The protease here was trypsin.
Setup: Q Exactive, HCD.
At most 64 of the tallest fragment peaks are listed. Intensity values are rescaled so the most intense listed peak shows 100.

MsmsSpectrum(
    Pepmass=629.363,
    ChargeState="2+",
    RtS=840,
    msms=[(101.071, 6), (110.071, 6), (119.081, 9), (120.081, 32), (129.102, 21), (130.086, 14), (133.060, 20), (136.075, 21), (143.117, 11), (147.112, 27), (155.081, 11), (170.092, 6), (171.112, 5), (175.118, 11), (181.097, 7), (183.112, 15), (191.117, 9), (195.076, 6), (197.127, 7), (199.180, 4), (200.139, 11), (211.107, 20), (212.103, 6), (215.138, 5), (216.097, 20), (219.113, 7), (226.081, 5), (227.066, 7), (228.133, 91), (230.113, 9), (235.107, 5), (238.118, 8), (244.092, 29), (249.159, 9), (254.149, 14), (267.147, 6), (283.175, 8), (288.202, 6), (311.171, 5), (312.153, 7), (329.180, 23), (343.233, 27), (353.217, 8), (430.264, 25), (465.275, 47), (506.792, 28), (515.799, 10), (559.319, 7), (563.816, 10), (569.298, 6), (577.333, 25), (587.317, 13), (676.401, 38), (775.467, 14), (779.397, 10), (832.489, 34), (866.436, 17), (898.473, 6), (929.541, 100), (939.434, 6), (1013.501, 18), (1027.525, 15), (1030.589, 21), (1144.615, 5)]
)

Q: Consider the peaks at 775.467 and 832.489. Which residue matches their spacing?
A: The gap amounts to 57.022; the matching residue is glycine (G) at residue mass 57.021.

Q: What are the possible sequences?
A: LNTPGVVFSPVK
Confidence: 0.99
Competing matches: none

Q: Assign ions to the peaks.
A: Imm-F = 120.081, y(1)-H2O = 129.102, y(1)-NH3 = 130.086, y(1) = 147.112, int PG = 155.081, int PV = 197.127, a(2) = 200.139, b(2)-NH3 = 211.107, int NT = 216.097, b(2) = 228.133, int FS = 235.107, int PGV = 254.149, b(3)-H2O = 311.171, b(3)-NH3 = 312.153, b(3) = 329.180, y(3) = 343.233, int PGVV = 353.217, y(4) = 430.264, y(9)++ = 465.275, y(10)-H2O++ = 506.792, y(10)++ = 515.799, y(5)-H2O = 559.319, y(11)-H2O++ = 563.816, y(5) = 577.333, int PGVVFS = 587.317, y(6) = 676.401, y(7) = 775.467, y(8) = 832.489, y(9) = 929.541, y(10) = 1030.589

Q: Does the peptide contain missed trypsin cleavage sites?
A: No.

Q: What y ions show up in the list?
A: y1, y3, y4, y5, y6, y7, y8, y9 and y10.

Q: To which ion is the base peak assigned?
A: Peak at m/z 929.541, assigned y(9): the last 9 residues (PGVVFSPVK), charge 1+.

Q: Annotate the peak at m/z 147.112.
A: The peak at m/z 147.112 is y(1): the last residue (K), charge 1+.